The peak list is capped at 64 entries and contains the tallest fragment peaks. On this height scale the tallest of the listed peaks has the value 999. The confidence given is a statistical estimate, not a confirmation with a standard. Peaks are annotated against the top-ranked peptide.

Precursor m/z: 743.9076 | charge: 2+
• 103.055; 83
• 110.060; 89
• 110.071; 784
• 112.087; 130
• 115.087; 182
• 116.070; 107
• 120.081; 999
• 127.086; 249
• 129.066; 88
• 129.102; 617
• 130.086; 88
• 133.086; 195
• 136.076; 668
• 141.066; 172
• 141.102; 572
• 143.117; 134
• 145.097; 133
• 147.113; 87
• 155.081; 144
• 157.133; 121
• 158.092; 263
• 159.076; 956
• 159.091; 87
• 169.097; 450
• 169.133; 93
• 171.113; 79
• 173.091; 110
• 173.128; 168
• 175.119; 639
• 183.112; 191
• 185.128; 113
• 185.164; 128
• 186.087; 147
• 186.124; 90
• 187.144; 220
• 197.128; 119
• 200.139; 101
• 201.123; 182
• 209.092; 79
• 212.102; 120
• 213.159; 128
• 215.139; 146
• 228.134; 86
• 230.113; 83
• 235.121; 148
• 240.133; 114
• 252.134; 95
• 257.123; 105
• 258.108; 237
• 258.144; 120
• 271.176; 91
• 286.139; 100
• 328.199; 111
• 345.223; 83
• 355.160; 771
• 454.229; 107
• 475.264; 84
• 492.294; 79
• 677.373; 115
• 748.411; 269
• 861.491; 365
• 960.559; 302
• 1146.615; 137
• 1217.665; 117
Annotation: 175.119 [y(1) +R], 345.223 [y(3) +GL], 492.294 [y(4) +F], 677.373 [y(6) +NA], 748.411 [y(7) +A], 861.491 [y(8) +L], 960.559 [y(9) +V], 1146.615 [y(10) +E(cam)], 1217.665 [y(11) +A], 173.091 [b(2) +AT], 158.092 [y(1)-NH3], 271.176 [y(2)-NH3], 328.199 [y(3)-NH3], 475.264 [y(4)-NH3], 155.081 [b(2)-H2O], 252.134 [b(3)-H2O], 145.097 [a(2)], 257.123 [internal ANA], 355.160 [internal PAE(cam)], 454.229 [internal PAE(cam)V], 112.087 [Imm-R-NH3], 120.081 [Imm-F]
Peptide candidates:
1) ATPAE(cam)VLANAFGLR [high, 90%]
Modified residues: carbamidomethylation on E5
Precursor error: +4.5 ppm
Intensity explained: 38%
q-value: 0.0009
Precursor neutral mass: 1485.801 Da
Order not fixed by the main ion series: A1-T2, N9-A10, G12-L13

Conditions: The protease used was trypsin. Fragmentation: HCD.